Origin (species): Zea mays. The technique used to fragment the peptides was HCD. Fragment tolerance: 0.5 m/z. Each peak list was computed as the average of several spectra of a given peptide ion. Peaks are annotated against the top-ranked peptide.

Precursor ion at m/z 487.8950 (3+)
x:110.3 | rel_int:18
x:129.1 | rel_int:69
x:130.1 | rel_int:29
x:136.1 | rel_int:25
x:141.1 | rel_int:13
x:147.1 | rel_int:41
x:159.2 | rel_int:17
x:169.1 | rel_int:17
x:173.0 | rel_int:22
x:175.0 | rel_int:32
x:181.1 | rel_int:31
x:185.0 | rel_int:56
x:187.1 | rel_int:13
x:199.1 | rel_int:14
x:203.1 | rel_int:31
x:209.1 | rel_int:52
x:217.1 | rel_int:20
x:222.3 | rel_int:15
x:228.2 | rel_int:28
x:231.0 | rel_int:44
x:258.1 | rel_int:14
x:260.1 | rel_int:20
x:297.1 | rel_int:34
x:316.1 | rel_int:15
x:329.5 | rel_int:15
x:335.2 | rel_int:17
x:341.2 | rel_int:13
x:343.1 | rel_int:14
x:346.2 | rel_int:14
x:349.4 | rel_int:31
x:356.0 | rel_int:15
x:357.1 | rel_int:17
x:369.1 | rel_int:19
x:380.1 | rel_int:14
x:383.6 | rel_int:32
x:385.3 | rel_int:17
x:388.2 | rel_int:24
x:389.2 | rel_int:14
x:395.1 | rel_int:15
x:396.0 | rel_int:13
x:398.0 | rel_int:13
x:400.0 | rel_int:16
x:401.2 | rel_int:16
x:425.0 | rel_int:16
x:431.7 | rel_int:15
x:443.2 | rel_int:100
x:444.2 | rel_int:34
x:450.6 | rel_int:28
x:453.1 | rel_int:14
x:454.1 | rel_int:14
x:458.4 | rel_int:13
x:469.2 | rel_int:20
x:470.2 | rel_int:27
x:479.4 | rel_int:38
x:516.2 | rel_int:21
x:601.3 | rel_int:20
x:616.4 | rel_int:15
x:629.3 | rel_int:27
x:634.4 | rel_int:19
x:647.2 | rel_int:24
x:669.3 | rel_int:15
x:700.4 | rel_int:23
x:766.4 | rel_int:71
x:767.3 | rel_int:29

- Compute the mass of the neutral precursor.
  Result 1460.663 Da; calc: (m/z − 1.00728) × 3.

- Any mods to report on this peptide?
  No, none.

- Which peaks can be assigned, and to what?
  y4 at 443.2, y1-H2O at 129.1, b2 at 231.0, y1 at 147.1, y4 isotope at 444.2, a2 at 203.1, y6 at 629.3, b6 at 647.2, y7 at 700.4, y10++ at 516.2, y12++ at 616.4, y3 at 346.2, y2-NH3 at 258.1

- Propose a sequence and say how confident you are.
  DDAEDTDASVPAKK [99%]

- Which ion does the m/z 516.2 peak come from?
  At m/z 516.2 the ion is y10++, which denotes the last 10 residues (DTDASVPAKK), charge 2+.